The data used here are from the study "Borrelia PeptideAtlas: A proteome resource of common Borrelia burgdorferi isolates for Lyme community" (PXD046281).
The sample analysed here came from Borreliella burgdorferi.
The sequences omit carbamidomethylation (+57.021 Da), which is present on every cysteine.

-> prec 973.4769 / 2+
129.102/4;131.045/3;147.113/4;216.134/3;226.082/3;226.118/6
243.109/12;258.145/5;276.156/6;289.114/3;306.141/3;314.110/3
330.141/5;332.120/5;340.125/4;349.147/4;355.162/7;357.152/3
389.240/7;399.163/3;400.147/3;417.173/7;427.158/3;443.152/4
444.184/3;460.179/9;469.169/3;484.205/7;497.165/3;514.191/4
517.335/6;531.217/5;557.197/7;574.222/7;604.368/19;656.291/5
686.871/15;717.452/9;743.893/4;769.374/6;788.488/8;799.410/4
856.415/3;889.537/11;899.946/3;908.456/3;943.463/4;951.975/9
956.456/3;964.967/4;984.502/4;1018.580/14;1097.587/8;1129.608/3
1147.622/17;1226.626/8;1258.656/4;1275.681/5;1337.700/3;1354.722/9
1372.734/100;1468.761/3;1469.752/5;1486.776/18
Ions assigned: 129.102 (y1-H2O), 147.113 (y1), 216.134 (int(SK)), 226.118 (int(PQ)), 243.109 (int(QN)), 258.145 (y2-H2O), 276.156 (y2), 355.162 (int(PQE)), 389.240 (y3), 484.205 (int(PQEE)), 517.335 (y4), 604.368 (y5), 656.291 (int(PQEETA)), 686.871 (y12^2+), 717.452 (y6), 743.893 (y13^2+), 788.488 (y7), 799.410 (y14-NH3^2+), 889.537 (y8), 899.946 (y16-H2O^2+), 964.967 (parent-NH3^2+), 1018.580 (y9), 1129.608 (y10-H2O), 1147.622 (y10), 1258.656 (y11-NH3), 1275.681 (y11), 1354.722 (y12-H2O), 1372.734 (y12), 1468.761 (y13-H2O), 1469.752 (y13-NH3), 1486.776 (y13)
Peptide call: [Acetyl]-SSN[Deamidated]QNPQEETAISKLEK (confidence 85%)
Modified residues: acetylation on the N-terminus and deamidation on N3
Chemical formula: C80H132N22O34
Precursor mass error: +6.0 ppm